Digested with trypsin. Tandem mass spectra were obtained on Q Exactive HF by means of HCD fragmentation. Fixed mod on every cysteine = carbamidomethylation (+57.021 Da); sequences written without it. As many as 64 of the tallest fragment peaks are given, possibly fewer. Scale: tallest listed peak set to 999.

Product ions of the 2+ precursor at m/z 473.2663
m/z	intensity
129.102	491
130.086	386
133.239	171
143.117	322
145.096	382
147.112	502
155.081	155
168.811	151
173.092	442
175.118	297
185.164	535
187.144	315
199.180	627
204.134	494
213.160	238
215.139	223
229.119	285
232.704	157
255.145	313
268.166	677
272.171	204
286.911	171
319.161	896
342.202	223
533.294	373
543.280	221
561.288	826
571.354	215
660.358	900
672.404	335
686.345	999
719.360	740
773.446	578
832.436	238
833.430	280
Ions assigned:
  147.112 y1+ +K
  204.134 y2+ +G
  319.161 y3+ +D
  561.288 y5+ +EI
  660.358 y6+ +V
  773.446 y7+ +L
  173.092 b2+ +AT
  129.102 y1-H2O+
  130.086 y1-NH3+
  543.280 y5-H2O+
  155.081 b2-H2O+
  268.166 b3-H2O+
  145.096 a2+
  185.164 int LV-CO
  187.144 int TL-CO
  213.160 int LV
  215.139 int TL
  229.119 int VE
  342.202 int LVE
Match: ATLVEIDGK - secure, 99%
PTMs: none
Chemical formula: C41H72N10O15
Mass error: +0.2 ppm
Matched intensity: 61%
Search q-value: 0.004
Neutral mass: 944.518 Da